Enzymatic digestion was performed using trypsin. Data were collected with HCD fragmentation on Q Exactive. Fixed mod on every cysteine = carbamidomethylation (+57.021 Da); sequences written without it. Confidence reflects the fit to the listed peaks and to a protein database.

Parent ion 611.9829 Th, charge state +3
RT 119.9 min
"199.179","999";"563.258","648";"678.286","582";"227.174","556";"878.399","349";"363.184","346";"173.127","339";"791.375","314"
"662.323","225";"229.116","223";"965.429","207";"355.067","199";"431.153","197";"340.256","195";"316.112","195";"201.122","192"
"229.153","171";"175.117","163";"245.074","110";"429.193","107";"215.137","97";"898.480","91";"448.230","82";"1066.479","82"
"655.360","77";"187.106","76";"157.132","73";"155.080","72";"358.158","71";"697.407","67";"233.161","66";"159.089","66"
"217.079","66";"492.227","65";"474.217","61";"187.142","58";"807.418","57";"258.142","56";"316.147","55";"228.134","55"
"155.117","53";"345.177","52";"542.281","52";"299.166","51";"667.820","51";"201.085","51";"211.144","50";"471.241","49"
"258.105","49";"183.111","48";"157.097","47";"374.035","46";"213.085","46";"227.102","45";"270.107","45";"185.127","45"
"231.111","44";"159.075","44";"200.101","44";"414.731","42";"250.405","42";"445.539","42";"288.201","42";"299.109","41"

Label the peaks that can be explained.
y3+ 363.184 | y4+ 492.227 | y5+ 563.258 | y6+ 678.286 | y7+ 791.375 | y8+ 878.399 | y9+ 965.429 | y10+ 1066.479 | b2+ 227.174 | b3+ 340.256 | b6+ 697.407 | y2-H2O+ 258.142 | y3-H2O+ 345.177 | y4-H2O+ 474.217 | a2+ 199.179 | SL-CO internal 173.127 | SL-H2O internal 183.111 | EA internal 201.085 | SL internal 201.122 | ES internal 217.079 | LD internal 229.116 | DE internal 245.074 | DEA internal 316.112 | SLD internal 316.147 | LDE internal 358.158 | LDEA internal 429.193 | LLDE internal 471.241

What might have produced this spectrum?
#1 ILLLDEATSSLDAESEK - 99%

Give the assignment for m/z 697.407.
The ion observed at m/z 697.407 is b6+. It represents the first 6 residues (ILLLDE), charge 1+.

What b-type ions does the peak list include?
b2, b3 and b6.

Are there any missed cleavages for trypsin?
Zero missed sites.

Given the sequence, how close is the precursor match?
m/z calculated: 611.9824. Resulting error: +0.7 ppm.